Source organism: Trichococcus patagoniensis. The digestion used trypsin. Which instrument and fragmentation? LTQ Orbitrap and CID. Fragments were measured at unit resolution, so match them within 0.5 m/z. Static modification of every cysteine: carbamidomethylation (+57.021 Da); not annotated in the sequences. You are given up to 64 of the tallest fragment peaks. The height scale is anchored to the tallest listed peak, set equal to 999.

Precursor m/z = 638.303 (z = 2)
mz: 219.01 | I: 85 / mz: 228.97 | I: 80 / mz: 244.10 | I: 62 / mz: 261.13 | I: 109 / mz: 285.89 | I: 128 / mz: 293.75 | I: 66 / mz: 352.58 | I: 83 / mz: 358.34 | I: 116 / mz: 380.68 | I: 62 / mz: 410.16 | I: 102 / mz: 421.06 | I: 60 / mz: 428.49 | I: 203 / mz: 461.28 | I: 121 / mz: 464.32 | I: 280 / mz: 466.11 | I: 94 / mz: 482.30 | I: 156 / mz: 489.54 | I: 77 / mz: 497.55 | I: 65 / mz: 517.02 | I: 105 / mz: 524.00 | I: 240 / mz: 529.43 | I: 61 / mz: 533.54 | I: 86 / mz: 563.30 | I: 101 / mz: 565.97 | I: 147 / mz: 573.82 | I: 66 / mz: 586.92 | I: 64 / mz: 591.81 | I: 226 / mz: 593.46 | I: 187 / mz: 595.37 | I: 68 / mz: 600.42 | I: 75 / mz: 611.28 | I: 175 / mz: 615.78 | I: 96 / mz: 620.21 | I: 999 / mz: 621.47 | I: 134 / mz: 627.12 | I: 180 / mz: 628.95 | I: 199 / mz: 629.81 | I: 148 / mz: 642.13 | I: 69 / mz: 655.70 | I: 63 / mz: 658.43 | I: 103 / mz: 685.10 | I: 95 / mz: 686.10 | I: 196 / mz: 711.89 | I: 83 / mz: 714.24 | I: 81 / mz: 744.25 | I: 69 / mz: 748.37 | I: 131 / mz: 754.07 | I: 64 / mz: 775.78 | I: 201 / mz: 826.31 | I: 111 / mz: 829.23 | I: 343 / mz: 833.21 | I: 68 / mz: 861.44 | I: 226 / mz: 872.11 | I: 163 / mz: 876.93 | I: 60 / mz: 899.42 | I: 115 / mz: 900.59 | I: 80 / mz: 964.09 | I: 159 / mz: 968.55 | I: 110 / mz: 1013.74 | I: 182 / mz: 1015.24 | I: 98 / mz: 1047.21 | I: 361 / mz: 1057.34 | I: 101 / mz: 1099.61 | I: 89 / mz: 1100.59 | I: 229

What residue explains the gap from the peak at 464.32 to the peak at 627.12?
They sit 162.80 apart, and that matches tyrosine (Y) (residue mass 163.06).

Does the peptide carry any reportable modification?
No reportable modification.

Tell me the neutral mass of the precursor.
Take the m/z, subtract 1.00728, multiply what remains by 2, and you get 1274.591 Da.

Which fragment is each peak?
  1047.21 y(9)
  829.23 y(7)
  464.32 y(4)
  627.12 y(5)
  714.24 y(6)
  228.97 b(2)
  573.82 y(10)++

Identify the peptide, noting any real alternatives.
EVSMDSYGLFK [99%]

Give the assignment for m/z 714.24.
m/z: 714.24 | Ion: y(6) | Description: the last 6 residues (SYGLFK), charge 1+

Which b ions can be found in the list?
b2.